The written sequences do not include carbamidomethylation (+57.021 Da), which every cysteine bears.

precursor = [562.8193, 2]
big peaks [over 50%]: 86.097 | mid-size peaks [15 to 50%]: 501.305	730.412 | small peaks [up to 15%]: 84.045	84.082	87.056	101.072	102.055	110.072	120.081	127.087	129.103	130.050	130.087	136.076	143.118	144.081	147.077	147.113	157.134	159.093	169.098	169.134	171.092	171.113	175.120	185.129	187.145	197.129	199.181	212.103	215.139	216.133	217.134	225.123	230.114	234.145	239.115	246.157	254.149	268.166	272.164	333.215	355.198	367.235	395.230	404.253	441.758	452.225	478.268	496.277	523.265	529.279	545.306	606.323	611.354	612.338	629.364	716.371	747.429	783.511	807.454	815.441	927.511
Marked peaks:
84.045 → a1
84.082 → Imm-K-NH3
86.097 → Imm-L/I
101.072 → Imm-Q
129.103 → y1-H2O
130.087 → y1-NH3
143.118 → internal-LG-CO
147.113 → y1
169.098 → internal-PA
171.113 → internal-LG
187.145 → internal-LT-CO
197.129 → a2
212.103 → internal-TQ-H2O
215.139 → internal-LT
216.133 → y2-H2O
225.123 → b2
230.114 → internal-TQ
234.145 → y2
254.149 → a3
268.166 → internal-PAV
333.215 → y3
355.198 → internal-PAVS
367.235 → a4
395.230 → b4
404.253 → y4
441.758 → y9-H2O^2+
478.268 → b5-H2O
496.277 → b5
501.305 → y5
606.323 → b6-H2O
611.354 → y6-H2O
612.338 → y6-NH3
629.364 → y6
730.412 → y7
Proposed peptide: [-17.0265]-QLGLTQPAVSK
Probability: 99%
Modified residues: cyclisation to pyroglutamate on the N-terminus
Molecular formula: C50H85N13O16
Calculated monoisotopic mass: 1123.6237 Da
Mass error: +0.3 ppm
Cleavages seen: 8 of 10

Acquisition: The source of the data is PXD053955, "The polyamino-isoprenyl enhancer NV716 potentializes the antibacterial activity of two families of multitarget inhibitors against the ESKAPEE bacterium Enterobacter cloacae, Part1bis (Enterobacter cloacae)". Species sampled: Enterobacter cloacae. The sample: strain: ATCC 23355; material: cell lysate; extract: streptavidin enrichment of click-labelled proteins. Digestion was done with trypsin. The spectra were recorded on Q Exactive Plus. Multiply charged fragments may be listed at their singly charged m/z, since the data were charge-deconvoluted.